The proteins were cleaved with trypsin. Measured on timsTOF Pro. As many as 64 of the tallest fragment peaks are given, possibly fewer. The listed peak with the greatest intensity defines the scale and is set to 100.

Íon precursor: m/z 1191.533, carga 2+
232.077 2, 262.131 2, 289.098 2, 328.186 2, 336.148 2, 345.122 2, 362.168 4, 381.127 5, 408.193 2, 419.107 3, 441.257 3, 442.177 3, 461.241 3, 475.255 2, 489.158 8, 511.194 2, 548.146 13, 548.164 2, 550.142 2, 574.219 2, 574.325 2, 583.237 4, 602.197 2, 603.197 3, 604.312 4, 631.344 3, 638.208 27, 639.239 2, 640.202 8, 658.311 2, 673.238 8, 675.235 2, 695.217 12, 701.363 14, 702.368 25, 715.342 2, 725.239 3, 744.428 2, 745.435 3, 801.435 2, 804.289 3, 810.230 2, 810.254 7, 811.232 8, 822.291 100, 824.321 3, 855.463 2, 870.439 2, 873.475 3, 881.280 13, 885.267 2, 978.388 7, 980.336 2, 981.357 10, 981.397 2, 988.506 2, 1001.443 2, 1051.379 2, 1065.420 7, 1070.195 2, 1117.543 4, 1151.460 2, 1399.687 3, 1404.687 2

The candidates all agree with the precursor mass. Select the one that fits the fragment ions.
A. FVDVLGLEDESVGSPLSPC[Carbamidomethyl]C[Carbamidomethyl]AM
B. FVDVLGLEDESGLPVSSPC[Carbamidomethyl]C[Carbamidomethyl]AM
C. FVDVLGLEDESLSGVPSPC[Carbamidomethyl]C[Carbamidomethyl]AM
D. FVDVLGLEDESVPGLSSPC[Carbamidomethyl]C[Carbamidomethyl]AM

C fits best.

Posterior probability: 0.99
Matched peaks: y(3) = 381.127, y(5) = 638.208, y(6) = 725.239, y(7) = 822.291, y(9) = 978.388, y(10) = 1065.420, b(3) = 362.168, b(4) = 461.241, b(5) = 574.325, b(6) = 631.344, b(7) = 744.428, b(8) = 873.475, b(9) = 988.506, b(10) = 1117.543, b(13) = 1404.687, y(7)-H2O = 804.289, b(8)-H2O = 855.463, internal C[Carbamidomethyl]A = 232.077, internal DVL = 328.186, internal SPC[Carbamidomethyl] = 345.122, internal PSPC[Carbamidomethyl] = 442.177, internal PC[Carbamidomethyl]C[Carbamidomethyl]A = 489.158